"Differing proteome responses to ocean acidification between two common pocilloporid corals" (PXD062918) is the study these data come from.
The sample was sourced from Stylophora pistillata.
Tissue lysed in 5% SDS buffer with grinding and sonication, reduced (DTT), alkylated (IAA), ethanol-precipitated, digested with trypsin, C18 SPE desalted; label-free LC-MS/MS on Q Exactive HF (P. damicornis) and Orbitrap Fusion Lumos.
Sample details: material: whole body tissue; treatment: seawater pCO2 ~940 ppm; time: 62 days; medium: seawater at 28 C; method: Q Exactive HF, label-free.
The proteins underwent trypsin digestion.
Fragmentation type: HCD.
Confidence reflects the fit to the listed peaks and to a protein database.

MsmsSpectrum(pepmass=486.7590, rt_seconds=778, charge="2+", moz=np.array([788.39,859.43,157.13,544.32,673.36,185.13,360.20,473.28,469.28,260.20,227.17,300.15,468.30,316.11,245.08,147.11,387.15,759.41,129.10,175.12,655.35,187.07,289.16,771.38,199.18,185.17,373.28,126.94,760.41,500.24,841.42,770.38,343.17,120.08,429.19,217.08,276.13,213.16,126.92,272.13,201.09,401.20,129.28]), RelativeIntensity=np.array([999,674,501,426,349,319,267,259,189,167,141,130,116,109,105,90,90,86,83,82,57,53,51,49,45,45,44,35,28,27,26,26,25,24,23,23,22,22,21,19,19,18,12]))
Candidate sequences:
* IADEAIANR - 99%
Modifications: none
Molecular formula: C40H69N13O15
Intensity explained: 79%
Bond coverage: 8 of 8
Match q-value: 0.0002
Protein: Lamin-B1 (LMNB1, A0A2B4T224)
Position in protein: 335-343
Protein's organism: Stylophora pistillata
Residues whose order the peaks leave open: none
Assigned peaks: 157.13: a2, 175.12: y1, 185.13: b2, 187.07: internal AD, 201.09: internal EA, 217.08: internal DE-CO, 245.08: internal DE, 272.13: y2-NH3, 289.16: y2, 300.15: b3, 316.11: internal ADE, 343.17: y3-NH3, 360.20: y3, 387.15: internal ADEA, 401.20: a4, 429.19: b4, 473.28: y4, 500.24: b5, 544.32: y5, 655.35: y6-H2O, 673.36: y6, 770.38: y7-H2O, 788.39: y7, 841.42: y8-H2O, 859.43: y8